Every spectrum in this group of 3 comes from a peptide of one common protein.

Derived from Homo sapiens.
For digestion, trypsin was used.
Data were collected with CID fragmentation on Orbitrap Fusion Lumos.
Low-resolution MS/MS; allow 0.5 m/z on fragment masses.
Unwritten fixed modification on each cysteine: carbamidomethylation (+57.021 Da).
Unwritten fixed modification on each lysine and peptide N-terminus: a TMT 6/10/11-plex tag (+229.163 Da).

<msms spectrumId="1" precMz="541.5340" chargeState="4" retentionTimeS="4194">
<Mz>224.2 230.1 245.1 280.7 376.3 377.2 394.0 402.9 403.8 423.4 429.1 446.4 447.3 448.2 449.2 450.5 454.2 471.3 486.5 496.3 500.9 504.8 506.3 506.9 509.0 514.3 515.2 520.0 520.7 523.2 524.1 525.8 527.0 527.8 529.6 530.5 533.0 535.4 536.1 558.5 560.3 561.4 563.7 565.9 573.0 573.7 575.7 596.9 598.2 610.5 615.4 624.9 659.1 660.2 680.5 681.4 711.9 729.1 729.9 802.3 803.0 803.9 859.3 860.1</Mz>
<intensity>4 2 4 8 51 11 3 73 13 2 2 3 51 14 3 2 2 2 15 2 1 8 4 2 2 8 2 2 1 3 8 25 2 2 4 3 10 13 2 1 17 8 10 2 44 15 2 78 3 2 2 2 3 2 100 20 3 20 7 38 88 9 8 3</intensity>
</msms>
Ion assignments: y1 at 376.3 | y2 at 447.3 | y3 at 560.3 | y5^2 at 402.9 | b10^2 at 680.5 | b11^2 at 729.1 | b12^2 at 802.3 | y1 iso1 at 377.2 | y2 iso1 at 448.2 | y3 iso1 at 561.4
Proposed peptides: {"QGDEVSVHYDPM(ox)IAK": 0.99}

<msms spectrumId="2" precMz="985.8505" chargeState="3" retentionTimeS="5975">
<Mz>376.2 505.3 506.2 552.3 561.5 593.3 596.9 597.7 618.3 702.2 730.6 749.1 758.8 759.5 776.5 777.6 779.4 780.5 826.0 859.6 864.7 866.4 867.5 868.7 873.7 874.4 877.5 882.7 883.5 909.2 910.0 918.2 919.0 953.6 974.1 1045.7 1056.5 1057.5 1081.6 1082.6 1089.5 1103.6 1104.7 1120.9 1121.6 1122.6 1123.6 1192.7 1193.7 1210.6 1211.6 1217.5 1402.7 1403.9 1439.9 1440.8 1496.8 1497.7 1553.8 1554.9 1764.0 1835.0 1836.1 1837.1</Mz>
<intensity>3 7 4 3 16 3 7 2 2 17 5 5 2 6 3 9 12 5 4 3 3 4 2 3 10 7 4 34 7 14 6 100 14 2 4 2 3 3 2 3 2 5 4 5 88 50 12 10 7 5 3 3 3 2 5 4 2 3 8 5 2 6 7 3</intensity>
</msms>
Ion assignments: y1 at 376.2 | y2 at 505.3 | y5 at 776.5 | y6 at 877.5 | y8 at 1121.6 | y8^2 at 561.5 | y9 at 1192.7 | y11 at 1402.7 | y11^2 at 702.2 | y12^2 at 730.6 | y18^2 at 1045.7 | b3 at 593.3 | b5 at 779.4 | b6 at 866.4 | b7 at 953.6 | b8 at 1081.6 | b9 at 1210.6 | b11 at 1439.9 | b12 at 1496.8 | b12^2 at 749.1 | b13 at 1553.8 | b13^2 at 777.6 | b14^2 at 826.0 | b15 at 1764.0 | b15^2 at 882.7 | b16 at 1835.0 | b16^2 at 918.2 | y6-H2O at 859.6 | y8-H2O at 1103.6 | b16-H2O^2 at 909.2 | y15^2 or b15-H2O^2 at 873.7 | b5 iso1 at 780.5 | b6 iso1 at 867.5 | y8 iso1 at 1122.6 | b9 iso1 at 1211.6 | y11 iso1 at 1403.9 | b11 iso1 at 1440.8 | b12 iso1 at 1497.7 | b13 iso1 at 1554.9 | b16 iso1 at 1836.1
Proposed peptides: {"YLSSVSSQETQGGPLAPM(ox)TGTIEK": 0.99}

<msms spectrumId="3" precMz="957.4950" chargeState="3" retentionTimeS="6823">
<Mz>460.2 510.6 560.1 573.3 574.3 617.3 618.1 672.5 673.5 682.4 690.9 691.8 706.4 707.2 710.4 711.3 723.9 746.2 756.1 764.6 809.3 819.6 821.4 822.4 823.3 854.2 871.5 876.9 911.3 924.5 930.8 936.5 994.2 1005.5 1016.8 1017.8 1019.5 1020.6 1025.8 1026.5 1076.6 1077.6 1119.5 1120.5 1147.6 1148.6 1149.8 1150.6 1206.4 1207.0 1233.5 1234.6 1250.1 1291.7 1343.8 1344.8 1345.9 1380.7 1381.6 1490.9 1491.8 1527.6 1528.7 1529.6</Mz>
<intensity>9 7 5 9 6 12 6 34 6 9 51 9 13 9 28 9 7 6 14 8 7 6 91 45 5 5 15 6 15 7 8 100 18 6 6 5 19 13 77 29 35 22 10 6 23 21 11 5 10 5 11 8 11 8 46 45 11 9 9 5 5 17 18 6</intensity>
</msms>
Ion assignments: y4 at 460.2 | y5 at 573.3 | y6 at 710.4 | y7 at 809.3 | y9 at 1019.5 | y10 at 1076.6 | y11 at 1147.6 | y13 at 1343.8 | y13^2 at 672.5 | y14 at 1490.9 | y15^2 at 819.6 | y16^2 at 876.9 | y19^2 at 1025.8 | b4 at 706.4 | b5 at 821.4 | b7 at 1005.5 | b8 at 1119.5 | b9 at 1233.5 | b10 at 1380.7 | b10^2 at 690.9 | b11 at 1527.6 | b11^2 at 764.6 | b20^2 at 1206.4 | b21^2 at 1250.1 | y17-H2O^2 at 924.5 | y6 iso1 at 711.3 | b5 iso1 at 822.4 | y9 iso1 at 1020.6 | y10 iso1 at 1077.6 | b8 iso1 at 1120.5 | y11 iso1 at 1148.6 | b9 iso1 at 1234.6 | y13 iso1 at 1344.8 | b10 iso1 at 1381.6 | y14 iso1 at 1491.8 | b11 iso1 at 1528.7
Proposed peptides: {"IYAEDPSNNFM(ox)PVAGPLVHLSTPR": 0.99}

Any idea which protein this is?
Methylcrotonoyl-CoA carboxylase subunit alpha, mitochondrial (MCCC1, Q96RQ3).

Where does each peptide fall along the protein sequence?
IYAEDPSNNFMPVAGPLVHLSTPR (386-409), QGDEVSVHYDPMIAK (422-436), YLSSVSSQETQGGPLAPMTGTIEK (636-659).

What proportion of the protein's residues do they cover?
9%, that is 63 of 725 residues.